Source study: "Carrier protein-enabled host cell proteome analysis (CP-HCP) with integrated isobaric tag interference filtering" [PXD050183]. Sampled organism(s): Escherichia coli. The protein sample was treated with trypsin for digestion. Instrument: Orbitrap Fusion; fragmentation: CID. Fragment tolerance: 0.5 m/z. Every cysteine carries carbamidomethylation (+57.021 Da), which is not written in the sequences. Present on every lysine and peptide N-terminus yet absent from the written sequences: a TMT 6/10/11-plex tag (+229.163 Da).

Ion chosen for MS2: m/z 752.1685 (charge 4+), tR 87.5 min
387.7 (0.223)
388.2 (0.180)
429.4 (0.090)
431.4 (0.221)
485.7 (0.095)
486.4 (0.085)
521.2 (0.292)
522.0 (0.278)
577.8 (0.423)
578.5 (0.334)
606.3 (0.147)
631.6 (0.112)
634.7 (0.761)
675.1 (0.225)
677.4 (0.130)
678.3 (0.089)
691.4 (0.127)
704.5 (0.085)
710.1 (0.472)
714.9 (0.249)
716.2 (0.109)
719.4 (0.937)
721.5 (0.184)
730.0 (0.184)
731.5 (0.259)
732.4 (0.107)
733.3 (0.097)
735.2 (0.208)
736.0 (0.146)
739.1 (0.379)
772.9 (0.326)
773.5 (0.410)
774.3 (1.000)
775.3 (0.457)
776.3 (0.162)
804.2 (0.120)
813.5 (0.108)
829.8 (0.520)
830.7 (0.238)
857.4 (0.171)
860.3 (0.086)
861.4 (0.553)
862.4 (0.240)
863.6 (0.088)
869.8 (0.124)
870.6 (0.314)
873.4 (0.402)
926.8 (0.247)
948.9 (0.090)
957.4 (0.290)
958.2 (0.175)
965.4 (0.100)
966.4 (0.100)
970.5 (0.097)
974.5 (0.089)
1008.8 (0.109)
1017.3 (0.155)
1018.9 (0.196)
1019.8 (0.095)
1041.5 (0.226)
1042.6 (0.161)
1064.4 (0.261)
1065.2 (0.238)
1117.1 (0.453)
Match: LGVENDIALLNYLSSVTLSPADKD, confident, 99%
Calculated monoisotopic mass: 3004.6374 Da | Precursor error: +2.5 ppm | Protein: Transcriptional regulatory protein RcsB (rcsB, P69409) | Position in protein: 193-216 | Order not shown by the fragments: L1-D6, L10-Y12, S15-T17, D22-D24
Fragment assignments: 606.3: y3; 677.4: y4; 774.3: y5; 861.4: y6; 431.4: y6++; 974.5: y7; 631.6: y10++; 731.5: y12++; 926.8: y15++; 1018.9: y17++; 857.4: b6; 970.5: b7; 1041.5: b8; 772.9: b12++; 829.8: b13++; 873.4: b14++; 775.3: y5 iso1; 862.4: y6 iso1; 1042.6: b8 iso1